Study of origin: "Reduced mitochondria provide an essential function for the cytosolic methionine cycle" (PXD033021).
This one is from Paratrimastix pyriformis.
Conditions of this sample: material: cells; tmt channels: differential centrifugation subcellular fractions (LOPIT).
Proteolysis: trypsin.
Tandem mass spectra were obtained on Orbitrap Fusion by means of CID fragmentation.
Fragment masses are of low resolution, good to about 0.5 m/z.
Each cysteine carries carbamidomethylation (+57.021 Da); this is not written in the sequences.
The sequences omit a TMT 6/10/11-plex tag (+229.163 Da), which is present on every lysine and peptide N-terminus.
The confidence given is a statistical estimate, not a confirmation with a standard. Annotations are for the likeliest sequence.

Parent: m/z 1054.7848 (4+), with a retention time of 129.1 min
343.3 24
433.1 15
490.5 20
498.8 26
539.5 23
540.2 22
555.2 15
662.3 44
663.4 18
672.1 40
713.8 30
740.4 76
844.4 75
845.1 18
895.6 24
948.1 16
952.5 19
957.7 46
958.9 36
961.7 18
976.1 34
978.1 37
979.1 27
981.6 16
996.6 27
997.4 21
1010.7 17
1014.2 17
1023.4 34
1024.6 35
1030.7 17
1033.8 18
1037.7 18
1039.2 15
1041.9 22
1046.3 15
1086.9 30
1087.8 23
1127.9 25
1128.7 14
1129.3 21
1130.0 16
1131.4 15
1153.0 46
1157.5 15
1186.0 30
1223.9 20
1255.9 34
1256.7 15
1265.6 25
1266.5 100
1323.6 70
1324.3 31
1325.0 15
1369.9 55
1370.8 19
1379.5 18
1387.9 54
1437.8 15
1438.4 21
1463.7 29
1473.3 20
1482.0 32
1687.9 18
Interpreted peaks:
| m/z | ion |
|---|---|
| 433.1 | y2 |
| 662.3 | y4 |
| 961.7 | y7 |
| 978.1 | y18(2+) |
| 1086.9 | y20(2+) |
| 1265.6 | y23(2+) |
| 844.4 | y23(3+) |
| 1323.6 | y24(2+) |
| 1437.8 | y26(2+) |
| 1030.7 | y28(3+) |
| 343.3 | b1 |
| 539.5 | b3 |
| 895.6 | b6 |
| 996.6 | b7 |
| 1255.9 | b9 |
| 672.1 | b10(2+) |
| 1131.4 | b18(2+) |
| 663.4 | y4 M+1 |
| 1256.7 | b9 M+1 |
Best candidate: LPVNNQTMQSTQDPM[Oxidation]IFAGGDLAGSHSIVEAVNDGK, good
Modifications: oxidation on M15; Elemental formula: C174[13C]8H293N47[15N]2O61S2; Calculated monoisotopic mass: 4215.0982 Da; Explained intensity: 32%; Measured neutral mass: 4215.110 Da; Order taken from the database: P2-V3, N4-Q6, T11-Q12, P14-I16, F17-A18, G19-V29, E30-V32, N33-D34, G35-K36